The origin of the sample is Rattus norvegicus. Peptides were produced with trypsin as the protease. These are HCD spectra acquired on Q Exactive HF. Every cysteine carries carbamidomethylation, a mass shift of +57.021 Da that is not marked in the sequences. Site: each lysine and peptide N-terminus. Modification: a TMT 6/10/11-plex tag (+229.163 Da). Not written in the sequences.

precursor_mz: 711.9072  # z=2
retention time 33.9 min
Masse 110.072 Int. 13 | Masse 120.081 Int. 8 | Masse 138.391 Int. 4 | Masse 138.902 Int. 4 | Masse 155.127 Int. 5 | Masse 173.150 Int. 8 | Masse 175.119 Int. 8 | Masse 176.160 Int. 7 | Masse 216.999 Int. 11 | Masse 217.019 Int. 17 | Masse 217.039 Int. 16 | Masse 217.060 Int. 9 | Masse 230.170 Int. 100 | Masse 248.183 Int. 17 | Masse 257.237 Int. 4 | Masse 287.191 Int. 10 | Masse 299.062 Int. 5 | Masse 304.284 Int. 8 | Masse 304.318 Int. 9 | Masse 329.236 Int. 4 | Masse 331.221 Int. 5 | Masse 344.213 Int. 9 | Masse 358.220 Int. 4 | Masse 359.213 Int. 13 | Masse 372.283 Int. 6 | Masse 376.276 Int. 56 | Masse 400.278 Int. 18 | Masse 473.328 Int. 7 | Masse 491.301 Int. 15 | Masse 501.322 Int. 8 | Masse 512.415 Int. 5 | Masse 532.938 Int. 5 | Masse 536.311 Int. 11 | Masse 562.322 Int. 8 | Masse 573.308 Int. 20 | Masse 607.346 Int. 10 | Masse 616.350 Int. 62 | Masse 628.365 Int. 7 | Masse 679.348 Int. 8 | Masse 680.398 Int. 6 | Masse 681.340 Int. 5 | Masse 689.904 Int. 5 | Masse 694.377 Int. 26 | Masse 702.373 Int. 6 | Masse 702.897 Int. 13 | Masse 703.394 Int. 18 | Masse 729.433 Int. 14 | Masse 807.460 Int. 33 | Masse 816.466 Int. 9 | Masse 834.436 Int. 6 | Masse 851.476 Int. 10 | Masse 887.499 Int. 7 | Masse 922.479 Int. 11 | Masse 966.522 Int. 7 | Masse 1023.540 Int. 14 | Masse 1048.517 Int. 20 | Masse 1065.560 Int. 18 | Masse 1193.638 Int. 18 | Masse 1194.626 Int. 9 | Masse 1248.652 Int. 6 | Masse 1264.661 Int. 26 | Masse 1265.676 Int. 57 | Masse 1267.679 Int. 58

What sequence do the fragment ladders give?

Taking the precursor at m/z 711.9072 with its charge of 2+, we get a neutral mass of 1421.800 Da.

Reading the y ions from the C-terminus, with water plus a proton (19.018) as the start:
y1 376.276: +357.258 = K(+229.16)
y2 536.311: +160.035 = C(+57.02)
y3 607.346: +71.035 = A
y4 694.377: +87.031 = S
y5 807.460: +113.083 = L/I
y6 922.479: +115.019 = D
y7 1023.540: +101.061 = T
Step from the last y ion to MH+: 399.27 = possibly A + V, or G + L/I, after taking off the terminal +229.16

b series, N-terminal residue first, counted from a proton (1.007):
b1 287.191: +286.184 = G with the terminal +229.16
b2 400.278: +113.087 = L/I
b3 501.322: +101.044 = T
b4 616.350: +115.028 = D
b5 729.433: +113.083 = L/I
b6 816.466: +87.033 = S
b7 887.499: +71.033 = A
From the last b ion to the whole peptide (MH+ - H2O): 517.30 = possibly C(+57.02) + K(+229.16)

We match the spectrum to GLTDLSACK, calculated mass 1421.795 Da. These steps cannot tell L from I.

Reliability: 0.99
Fragment assignments:
230.170,whole tag
616.350,b4
376.276,y1
807.460,y5
694.377,y4
400.278,b2
703.394,precursor-NH3++
1023.540,y7
729.433,b5
702.897,precursor-H2O++
536.311,y2
922.479,y6
607.346,y3
287.191,b1
816.466,b6
501.322,b3
473.328,a3
887.499,b7
372.283,a2